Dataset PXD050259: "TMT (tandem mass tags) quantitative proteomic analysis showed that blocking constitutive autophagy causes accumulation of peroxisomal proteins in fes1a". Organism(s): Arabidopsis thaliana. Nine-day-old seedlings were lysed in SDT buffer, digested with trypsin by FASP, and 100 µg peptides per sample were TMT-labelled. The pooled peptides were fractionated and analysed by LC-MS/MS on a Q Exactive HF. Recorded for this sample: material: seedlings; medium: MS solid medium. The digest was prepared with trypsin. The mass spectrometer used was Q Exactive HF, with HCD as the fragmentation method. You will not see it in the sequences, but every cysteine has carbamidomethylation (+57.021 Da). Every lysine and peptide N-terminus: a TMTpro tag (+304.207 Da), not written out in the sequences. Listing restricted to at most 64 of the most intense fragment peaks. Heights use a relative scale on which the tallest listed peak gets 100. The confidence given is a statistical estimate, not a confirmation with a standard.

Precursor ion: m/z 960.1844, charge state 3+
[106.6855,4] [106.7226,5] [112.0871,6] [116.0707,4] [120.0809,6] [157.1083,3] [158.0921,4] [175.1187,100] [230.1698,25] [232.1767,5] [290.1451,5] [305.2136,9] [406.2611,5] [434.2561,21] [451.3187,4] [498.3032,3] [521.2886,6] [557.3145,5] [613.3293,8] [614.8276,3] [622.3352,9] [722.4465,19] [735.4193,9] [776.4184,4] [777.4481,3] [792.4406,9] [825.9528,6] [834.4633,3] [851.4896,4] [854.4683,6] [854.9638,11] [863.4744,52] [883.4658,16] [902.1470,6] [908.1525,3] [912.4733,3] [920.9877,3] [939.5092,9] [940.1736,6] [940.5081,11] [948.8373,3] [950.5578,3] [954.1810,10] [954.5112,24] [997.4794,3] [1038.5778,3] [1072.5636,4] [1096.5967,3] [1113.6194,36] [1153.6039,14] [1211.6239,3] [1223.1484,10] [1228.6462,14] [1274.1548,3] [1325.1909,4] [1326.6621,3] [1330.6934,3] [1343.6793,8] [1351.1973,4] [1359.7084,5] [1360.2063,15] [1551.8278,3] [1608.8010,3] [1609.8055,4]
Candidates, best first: {"ESTLGFVDLLRDDYVEKDR": "99%"}
PTMs: only the fixed ones
Elemental formula: C115[13C]14H206N28[15N]4O41
Calculated monoisotopic mass: 2877.5369 Da
Precursor error: -1.9 ppm
Bonds covered: 16 of 18
Precursor neutral mass: 2877.531 Da
Order taken from the database: L9-R11
Fragment ions:
y1	175.1187
y2	290.1451
y3	722.4465
y4	851.4896
y5	950.5578
y6	1113.6194
y6++	557.3145
y7	1228.6462
y7++	614.8276
y8	1343.6793
y11++	863.4744
y12++	920.9877
y15++	1072.5636
y18++	1223.1484
b1	434.2561
b2	521.2886
b3	622.3352
b4	735.4193
b5	792.4406
b6	939.5092
b7	1038.5778
b8	1153.6039
b12++	825.9528
b13++	883.4658
y1-H2O	157.1083
y1-NH3	158.0921
y4-NH3	834.4633
y6-NH3	1096.5967
y7-NH3	1211.6239
y11-H2O++	854.4683
y11-NH3++	854.9638
y12-NH3++	912.4733
a1	406.2611
prec-H2O+++	954.1810
prec-NH3+++	954.5112
int(DLLR)	498.3032
immonium R-NH3	112.0871
immonium F	120.0809
tag ion	305.2136
b6 M+1	940.5081